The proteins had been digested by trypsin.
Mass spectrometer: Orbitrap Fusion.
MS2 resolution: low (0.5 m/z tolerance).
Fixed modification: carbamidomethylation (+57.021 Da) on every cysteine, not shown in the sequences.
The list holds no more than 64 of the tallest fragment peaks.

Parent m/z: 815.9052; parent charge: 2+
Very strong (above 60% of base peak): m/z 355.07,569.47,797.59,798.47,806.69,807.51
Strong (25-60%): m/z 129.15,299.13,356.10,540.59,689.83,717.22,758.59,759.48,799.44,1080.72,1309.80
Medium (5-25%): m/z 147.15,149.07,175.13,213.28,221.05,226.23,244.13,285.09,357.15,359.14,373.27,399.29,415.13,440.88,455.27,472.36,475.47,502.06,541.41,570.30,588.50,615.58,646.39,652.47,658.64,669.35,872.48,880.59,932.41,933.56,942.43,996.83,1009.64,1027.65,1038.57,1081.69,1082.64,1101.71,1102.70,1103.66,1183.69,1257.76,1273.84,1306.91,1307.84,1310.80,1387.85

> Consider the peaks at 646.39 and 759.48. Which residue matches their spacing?
gap=113.09; residue=leucine or isoleucine (L/I); residue mass=113.08

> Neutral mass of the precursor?
(m/z − 1.00728) × 2 = 1629.796 Da.

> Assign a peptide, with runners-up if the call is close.
DKDGNTQILGSPTER [confident, 99%]

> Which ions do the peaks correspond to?
175.13  y(1)
646.39  y(6)
759.48  y(7)
1101.71  y(10)
1387.85  y(13)
758.59  y(14)++
244.13  b(2)
359.14  b(3)
226.23  b(2)-H2O
399.29  b(4)-NH3
1309.80  b(13)-H2O
872.48  b(8) or y(8)
806.69  parent-H2O++
1102.70  y(10) M+1
1310.80  b(13)-H2O M+1

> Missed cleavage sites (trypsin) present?
Yes: after K2 (1 in all).

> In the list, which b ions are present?
b2 and b3.

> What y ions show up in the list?
y1, y6, y7, y10, y13 and y14.

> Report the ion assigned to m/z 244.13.
Peak m/z 244.13 -> b(2): the first 2 residues (DK), charge 1+.